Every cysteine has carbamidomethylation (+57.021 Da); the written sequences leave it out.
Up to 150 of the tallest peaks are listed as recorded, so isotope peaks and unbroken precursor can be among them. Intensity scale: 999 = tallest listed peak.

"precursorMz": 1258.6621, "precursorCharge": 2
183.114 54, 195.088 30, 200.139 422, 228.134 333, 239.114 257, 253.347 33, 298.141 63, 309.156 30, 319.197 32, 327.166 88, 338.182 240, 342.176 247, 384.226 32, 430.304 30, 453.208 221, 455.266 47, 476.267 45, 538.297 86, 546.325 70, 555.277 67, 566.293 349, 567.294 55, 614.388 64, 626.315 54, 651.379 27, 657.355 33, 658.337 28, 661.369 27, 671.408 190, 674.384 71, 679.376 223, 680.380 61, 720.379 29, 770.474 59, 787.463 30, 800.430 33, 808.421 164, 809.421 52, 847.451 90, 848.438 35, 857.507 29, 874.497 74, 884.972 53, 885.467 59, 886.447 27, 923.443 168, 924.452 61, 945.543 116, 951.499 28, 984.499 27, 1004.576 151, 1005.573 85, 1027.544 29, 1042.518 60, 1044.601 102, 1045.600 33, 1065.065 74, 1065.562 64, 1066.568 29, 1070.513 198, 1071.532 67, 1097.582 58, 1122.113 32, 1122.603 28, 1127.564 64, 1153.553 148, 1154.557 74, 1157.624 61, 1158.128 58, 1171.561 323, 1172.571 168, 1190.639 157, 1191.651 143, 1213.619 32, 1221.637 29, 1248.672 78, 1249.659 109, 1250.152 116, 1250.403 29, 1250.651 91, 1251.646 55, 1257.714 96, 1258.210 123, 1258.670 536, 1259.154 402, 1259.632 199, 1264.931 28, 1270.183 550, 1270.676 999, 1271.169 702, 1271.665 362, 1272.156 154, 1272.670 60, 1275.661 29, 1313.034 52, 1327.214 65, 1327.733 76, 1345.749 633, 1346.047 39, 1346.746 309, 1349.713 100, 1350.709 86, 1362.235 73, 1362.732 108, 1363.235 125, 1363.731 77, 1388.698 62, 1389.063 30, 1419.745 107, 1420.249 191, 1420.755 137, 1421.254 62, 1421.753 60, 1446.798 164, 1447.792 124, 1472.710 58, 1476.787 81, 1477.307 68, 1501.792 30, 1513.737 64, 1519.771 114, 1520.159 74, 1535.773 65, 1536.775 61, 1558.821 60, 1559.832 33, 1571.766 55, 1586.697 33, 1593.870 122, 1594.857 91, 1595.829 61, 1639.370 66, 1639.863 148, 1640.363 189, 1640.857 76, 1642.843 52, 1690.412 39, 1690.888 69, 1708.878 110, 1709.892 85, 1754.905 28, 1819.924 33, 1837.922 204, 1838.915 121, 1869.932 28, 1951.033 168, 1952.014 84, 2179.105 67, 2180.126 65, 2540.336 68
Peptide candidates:
* THVDIIEDFTPGFVASLQNLATK (prob. 90%)
Mods: none
Formula: C114H178N28O36
Monoisotopic mass: 2515.2959 Da
Precursor error: +5.5 ppm
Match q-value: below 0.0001
From protein: Uridine 5'-monophosphate synthase (NEMVEDRAFT_v1g81583, A7RH78)
Location: 276-298
Species: Nematostella vectensis
Neutral mass: 2515.310 Da
Peak assignments: 1345.749 [y13] | 200.139 [internal NL-28] | 566.293 [b5] | 228.134 [internal NL] | 1171.561 [b10] | 1346.746 [y13 M+1] | 239.114 [b2] | 338.182 [b3] | 679.376 [b6] | 453.208 [b4] | 1837.922 [y17] | 1070.513 [b9] | 923.443 [b8] | 1172.571 [b10 M+1] | 1951.033 [y18] | 1446.798 [y14] | 808.421 [b7] | 1153.553 [b10-18] | 1447.792 [y14 M+1] | 1593.870 [y15] | 1838.915 [y17 M+1] | 945.543 [y9] | 1250.152 [prec-18^2 M+1] | 1708.878 [y16] | 1249.659 [prec-18^2] | 1044.601 [y10] | 1250.651 [prec-18^2 M+2] | 538.297 [a5] | 1709.892 [y16 M+1] | 1248.672 [y12] | 1327.733 [y13-18] | 874.497 [y8] | 1154.557 [b10-18 M+1] | 674.384 [y6] | 546.325 [y5] | 1690.888 [y16-18] | 2179.105 [y20] | 2180.126 [y20 M+1] | 924.452 [b8 M+1] | 680.380 [b6 M+1] | 1042.518 [a9] | 1472.710 [b13] | 567.294 [b5 M+1] | 1571.766 [b14] | 809.421 [b7 M+1] | 1045.600 [y10 M+1] | 1819.924 [y17-18] | 657.355 [y6-17] | 319.197 [y3] | 787.463 [y7] | 661.369 [b6-18] | 651.379 [a6]

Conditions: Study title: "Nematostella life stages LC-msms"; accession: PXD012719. The sample under study is from Nematostella vectensis. Proteins were proteolysed with trypsin. Instrument: Q Exactive, HCD.